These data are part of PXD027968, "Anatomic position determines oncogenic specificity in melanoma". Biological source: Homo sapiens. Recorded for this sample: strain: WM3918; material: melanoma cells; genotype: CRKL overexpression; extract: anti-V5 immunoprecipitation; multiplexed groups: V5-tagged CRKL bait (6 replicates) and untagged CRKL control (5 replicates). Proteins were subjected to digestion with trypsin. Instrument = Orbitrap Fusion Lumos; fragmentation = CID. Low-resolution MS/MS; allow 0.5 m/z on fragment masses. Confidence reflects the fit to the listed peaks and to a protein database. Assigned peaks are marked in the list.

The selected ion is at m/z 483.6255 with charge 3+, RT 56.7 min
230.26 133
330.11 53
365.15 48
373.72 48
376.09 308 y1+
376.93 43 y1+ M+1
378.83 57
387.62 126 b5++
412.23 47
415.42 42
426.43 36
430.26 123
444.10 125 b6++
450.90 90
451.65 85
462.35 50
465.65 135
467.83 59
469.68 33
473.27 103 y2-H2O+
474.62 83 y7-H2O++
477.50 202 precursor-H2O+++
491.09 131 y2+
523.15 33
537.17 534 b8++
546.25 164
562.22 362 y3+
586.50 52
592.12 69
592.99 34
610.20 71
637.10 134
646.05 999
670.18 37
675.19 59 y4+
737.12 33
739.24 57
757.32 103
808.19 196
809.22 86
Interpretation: (+229.16)-RPGFSIADK(+229.16), 0.98
Modifications: a TMT 6/10/11-plex tag on the N-terminus and a TMT 6/10/11-plex tag on K9
Monoisotopic mass: 1447.8553 Da
Precursor error: -0.4 ppm
From protein: Large ribosomal subunit protein uL5 (RPL11, P62913)
Position in protein: 136-144
Termini: one end was not made by the enzyme
Residues the ladder does not order: R1-S5